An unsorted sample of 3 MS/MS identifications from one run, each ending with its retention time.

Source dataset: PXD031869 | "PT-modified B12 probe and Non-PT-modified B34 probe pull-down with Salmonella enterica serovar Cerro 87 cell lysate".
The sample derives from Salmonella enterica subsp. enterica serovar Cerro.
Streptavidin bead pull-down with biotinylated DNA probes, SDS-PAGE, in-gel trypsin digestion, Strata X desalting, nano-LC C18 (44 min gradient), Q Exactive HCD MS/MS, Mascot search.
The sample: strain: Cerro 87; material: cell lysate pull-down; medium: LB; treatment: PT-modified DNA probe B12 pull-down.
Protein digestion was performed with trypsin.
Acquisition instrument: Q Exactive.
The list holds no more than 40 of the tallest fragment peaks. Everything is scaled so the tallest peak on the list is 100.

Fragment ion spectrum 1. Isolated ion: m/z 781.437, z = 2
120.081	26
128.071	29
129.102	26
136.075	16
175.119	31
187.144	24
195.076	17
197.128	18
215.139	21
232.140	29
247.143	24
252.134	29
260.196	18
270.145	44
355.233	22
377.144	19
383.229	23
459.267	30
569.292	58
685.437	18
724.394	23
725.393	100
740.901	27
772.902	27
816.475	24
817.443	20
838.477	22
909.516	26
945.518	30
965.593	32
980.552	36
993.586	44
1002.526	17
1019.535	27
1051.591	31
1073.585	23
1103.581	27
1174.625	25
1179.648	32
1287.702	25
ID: PTAIQAAAIPPALDGR
Chance of being right: 99%
Ion assignments: y1 = 175.119; y2 = 232.140; y7 = 725.393; y8 = 838.477; y9 = 909.516; y10 = 980.552; y11 = 1051.591; y12 = 1179.648; b3 = 270.145; b4 = 383.229; b8 = 724.394; b3-H2O = 252.134; a4 = 355.233
RT: 34.5 min

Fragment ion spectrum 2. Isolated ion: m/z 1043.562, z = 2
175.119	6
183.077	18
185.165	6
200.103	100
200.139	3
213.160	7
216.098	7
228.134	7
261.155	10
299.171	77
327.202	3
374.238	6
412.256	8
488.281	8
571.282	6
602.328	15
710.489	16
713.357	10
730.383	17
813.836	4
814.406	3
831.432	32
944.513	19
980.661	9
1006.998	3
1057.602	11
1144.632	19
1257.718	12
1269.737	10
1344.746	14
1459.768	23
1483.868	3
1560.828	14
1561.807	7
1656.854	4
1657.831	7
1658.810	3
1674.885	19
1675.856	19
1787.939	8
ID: AQVINTN(+0.98)SLSLLTQNNLNK
Chance of being right: 99%
Ion assignments: y2 = 261.155; y3 = 374.238; y4 = 488.281; y5 = 602.328; y6 = 730.383; y7 = 831.432; y8 = 944.513; y9 = 1057.602; y10 = 1144.632; y11 = 1257.718; y12 = 1344.746; y13 = 1459.768; y14 = 1560.828; y15 = 1674.885; y16 = 1787.939; b2 = 200.103; b3 = 299.171; b4 = 412.256; y6-NH3 = 713.357; y7-NH3 = 814.406; y15-H2O = 1656.854; y15-NH3 = 1657.831; b2-NH3 = 183.077; int. VI-CO = 185.165; int. QV-CO = 200.139; int. VI = 213.160; int. NT = 216.098; int. QV = 228.134; int. VIN = 327.202
RT: 39.9 min

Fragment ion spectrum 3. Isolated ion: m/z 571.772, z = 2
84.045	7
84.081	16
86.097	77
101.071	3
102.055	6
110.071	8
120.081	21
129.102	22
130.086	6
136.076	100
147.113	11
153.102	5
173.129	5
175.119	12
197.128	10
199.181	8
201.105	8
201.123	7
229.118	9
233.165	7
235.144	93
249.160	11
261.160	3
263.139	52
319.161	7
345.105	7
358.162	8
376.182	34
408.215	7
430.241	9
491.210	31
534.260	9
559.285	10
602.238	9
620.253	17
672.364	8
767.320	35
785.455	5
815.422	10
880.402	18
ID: VYIFEN(+0.98)GGDK
Chance of being right: 99%
Ion assignments: y1 = 147.113; y3 = 319.161; y4 = 376.182; y5 = 491.210; y6 = 620.253; y7 = 767.320; y8 = 880.402; b2 = 263.139; y1-H2O = 129.102; y1-NH3 = 130.086; y6-H2O = 602.238; a2 = 235.144; int. IF-CO = 233.165; int. IF = 261.160; int. N(+0.98)GGD = 345.105; immonium E-H2O = 84.045; immonium K-NH3 = 84.081; immonium L/I = 86.097; immonium E = 102.055; immonium F = 120.081; immonium Y = 136.076
RT: 26.4 min